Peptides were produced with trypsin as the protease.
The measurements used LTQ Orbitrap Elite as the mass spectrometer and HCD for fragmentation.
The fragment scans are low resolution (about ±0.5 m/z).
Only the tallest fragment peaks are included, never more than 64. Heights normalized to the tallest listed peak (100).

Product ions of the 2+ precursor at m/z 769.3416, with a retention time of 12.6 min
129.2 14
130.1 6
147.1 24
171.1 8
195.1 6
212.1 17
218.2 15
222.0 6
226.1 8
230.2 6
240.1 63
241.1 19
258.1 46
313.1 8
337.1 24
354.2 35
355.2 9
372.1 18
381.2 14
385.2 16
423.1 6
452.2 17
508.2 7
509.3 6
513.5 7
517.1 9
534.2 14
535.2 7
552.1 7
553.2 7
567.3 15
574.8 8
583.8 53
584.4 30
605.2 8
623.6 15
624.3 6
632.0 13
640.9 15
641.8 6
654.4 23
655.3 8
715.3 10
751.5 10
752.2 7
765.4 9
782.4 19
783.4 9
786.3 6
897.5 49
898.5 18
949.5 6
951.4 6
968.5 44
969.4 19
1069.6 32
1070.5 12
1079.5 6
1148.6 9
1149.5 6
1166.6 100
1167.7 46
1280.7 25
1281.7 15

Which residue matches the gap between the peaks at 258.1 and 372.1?
A difference of 114.0 is observed; it matches asparagine (N), residue mass 114.0.

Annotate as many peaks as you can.
y1 +K 147.1, y2 +A 218.2, y3 +Y 381.2, y5 +DA 567.3, y6 +S 654.4, y7 +Q 782.4, y8 +D 897.5, y9 +A 968.5, y10 +T 1069.6, y11 +P 1166.6, y11 2+ 583.8, y12 +N 1280.7, y12 2+ 640.9, b2 +EQ 258.1, b3 +N 372.1, y1-H2O 129.2, y7-NH3 765.4, y9-NH3 951.4, y11-H2O 1148.6, y11-H2O 2+ 574.8, y12-H2O 2+ 632.0, b2-H2O 240.1, b3-H2O 354.2, b5-H2O 552.1, b6-NH3 624.3, a2 230.2, y4 or b4-NH3 452.2, y6 13C 655.3, y7 13C 783.4, y8 13C 898.5, y9 13C 969.4, y10 13C 1070.5, y11 13C 1167.7, y12 13C 1281.7

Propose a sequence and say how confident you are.
EQNPTADQSDAYAK [99%]

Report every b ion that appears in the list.
b2 and b3.

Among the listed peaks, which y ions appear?
y1, y2, y3, y5, y6, y7, y8, y9, y10, y11 and y12.

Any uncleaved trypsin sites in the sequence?
No, none.

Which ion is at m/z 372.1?
m/z: 372.1 | Ion: b3 | Description: the first 3 residues (EQN), charge 1+